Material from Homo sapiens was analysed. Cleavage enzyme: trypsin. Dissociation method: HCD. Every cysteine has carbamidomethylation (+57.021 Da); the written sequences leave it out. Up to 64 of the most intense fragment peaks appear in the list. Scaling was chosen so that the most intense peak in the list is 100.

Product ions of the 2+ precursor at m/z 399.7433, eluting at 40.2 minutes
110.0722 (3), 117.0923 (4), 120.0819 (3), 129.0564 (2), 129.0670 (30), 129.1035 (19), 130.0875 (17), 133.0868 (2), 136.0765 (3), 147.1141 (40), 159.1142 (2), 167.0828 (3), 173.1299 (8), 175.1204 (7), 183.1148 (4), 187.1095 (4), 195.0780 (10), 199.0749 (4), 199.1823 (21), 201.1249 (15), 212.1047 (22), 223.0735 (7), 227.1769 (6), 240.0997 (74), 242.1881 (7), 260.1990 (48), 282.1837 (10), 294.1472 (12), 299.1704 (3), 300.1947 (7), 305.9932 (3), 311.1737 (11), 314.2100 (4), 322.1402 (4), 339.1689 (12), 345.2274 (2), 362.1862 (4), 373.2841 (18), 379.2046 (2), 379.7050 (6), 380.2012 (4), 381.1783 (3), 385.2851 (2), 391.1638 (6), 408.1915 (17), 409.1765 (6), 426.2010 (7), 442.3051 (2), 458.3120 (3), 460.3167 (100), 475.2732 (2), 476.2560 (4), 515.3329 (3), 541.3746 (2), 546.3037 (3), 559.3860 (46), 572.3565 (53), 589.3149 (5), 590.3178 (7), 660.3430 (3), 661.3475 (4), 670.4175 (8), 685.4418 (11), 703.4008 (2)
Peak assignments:
129.10: y1-H2O+
130.09: y1-NH3+
147.11: y1+
159.11: int VS-CO
173.13: int SL-CO
183.11: int SL-H2O
187.11: int VS
199.18: int LL-CO
201.12: int SL
212.10: a2+
223.07: b2-NH3+
227.18: int LL
240.10: b2+
242.19: y2-H2O+
260.20: y2+
282.18: int VSL-H2O
300.19: int VSL
311.17: a3+
314.21: int SLL
322.14: b3-NH3+
339.17: b3+
373.28: y3+
408.19: b4-H2O+
409.18: b4-NH3+
426.20: b4+
442.31: y4-H2O+
460.32: y4+
541.37: y5-H2O+
559.39: y5+
670.42: y6-NH3+
Possible sequences:
#1 [Gln->pyro-Glu]-QQVSLLK 99%
PTMs: cyclisation to pyroglutamate on the N-terminus; Calculated mass: 797.4647 Da; Share of listed intensity explained: 71%; Backbone bonds with an ion: 5 of 6; Order taken from the database: Q1-Q2